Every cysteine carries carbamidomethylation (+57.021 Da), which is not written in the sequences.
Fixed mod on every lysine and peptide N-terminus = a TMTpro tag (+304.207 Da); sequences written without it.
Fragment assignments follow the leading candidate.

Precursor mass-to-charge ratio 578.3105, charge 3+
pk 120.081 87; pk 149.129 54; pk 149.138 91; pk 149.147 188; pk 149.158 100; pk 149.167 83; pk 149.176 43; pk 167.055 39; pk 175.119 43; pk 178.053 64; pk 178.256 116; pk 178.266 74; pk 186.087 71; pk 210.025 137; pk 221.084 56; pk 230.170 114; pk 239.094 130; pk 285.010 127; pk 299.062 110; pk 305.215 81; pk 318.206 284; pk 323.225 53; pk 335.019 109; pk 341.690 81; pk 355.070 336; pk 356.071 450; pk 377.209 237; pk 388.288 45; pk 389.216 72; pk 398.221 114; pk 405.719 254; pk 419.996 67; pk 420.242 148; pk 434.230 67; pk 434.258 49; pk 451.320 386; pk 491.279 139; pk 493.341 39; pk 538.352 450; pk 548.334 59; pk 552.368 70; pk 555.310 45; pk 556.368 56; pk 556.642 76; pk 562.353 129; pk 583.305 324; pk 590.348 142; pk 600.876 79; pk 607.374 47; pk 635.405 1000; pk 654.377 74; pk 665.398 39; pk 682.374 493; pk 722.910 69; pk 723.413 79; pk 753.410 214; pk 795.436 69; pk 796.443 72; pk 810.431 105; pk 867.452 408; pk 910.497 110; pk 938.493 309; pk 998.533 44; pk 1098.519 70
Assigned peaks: 186.087 [AGG internal], 305.215 [intact tag], 318.206 [y3(2+)], 389.216 [y4-H2O(2+)], 398.221 [y4(2+)], 420.242 [b1], 451.320 [y1], 538.352 [y2], 555.310 [a2], 583.305 [b2], 635.405 [y3], 654.377 [a3], 682.374 [b3], 753.410 [b4], 795.436 [y4], 810.431 [b5], 867.452 [b6], 910.497 [a7], 938.493 [b7], 1098.519 [b8]
Best candidate: DYVAGGACPSK
Conf.: 99%
PTMs: only the fixed ones | Monoisotopic mass: 1731.9111 Da | Mass error: -0.8 ppm | Explained intensity: 52% | Residues whose order the peaks leave open: none

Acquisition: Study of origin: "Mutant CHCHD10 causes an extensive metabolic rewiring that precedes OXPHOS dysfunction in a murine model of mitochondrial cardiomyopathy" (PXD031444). The sample analysed here came from Mus musculus. Recorded for this sample: material: heart. The enzyme used for digestion was trypsin. Tandem mass spectra were obtained on Orbitrap Fusion Lumos by means of HCD fragmentation.